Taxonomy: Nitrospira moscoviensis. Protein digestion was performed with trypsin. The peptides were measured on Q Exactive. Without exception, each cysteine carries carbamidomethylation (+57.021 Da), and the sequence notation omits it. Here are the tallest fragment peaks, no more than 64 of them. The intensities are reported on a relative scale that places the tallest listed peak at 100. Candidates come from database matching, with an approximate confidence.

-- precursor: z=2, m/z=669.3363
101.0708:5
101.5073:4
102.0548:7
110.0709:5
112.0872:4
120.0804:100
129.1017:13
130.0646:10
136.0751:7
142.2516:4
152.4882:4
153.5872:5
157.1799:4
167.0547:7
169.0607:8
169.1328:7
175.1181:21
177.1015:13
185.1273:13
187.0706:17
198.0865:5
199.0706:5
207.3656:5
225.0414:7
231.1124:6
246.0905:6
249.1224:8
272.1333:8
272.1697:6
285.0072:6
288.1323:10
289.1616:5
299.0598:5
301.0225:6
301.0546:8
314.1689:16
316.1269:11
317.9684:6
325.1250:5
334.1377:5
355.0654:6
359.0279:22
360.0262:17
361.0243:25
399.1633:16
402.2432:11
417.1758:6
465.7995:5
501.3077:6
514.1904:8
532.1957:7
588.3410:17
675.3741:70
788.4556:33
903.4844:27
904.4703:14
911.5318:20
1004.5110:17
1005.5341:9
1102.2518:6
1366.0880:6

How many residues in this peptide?
12 residues long.

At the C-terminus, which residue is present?
Arginine (R).

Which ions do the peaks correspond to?
175.12 = y1 +R; 289.16 = y2 +N; 402.24 = y3 +L; 501.31 = y4 +V; 588.34 = y5 +S; 675.37 = y6 +S; 788.46 = y7 +I; 903.48 = y8 +D; 187.07 = b2 +EG; 334.14 = b3 +F; 272.13 = y2-NH3; 169.06 = b2-H2O; 316.13 = b3-H2O; 417.18 = b4-H2O; 532.20 = b5-H2O; 102.05 = a1; 231.11 = int. FT-H2O; 249.12 = int. FT; 112.09 = immonium R-NH3; 120.08 = immonium F

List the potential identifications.
EGFTDISSVLNR (prob. 0.99)

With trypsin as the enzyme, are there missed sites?
No missed sites.

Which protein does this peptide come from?
Putative Transcriptional regulator, Crp/Fnr family (NITMOv2_3277, A0A0K2GFD1), residues 78 to 89.

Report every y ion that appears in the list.
y1, y2, y3, y4, y5, y6, y7 and y8.

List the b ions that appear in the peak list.
b2 and b3.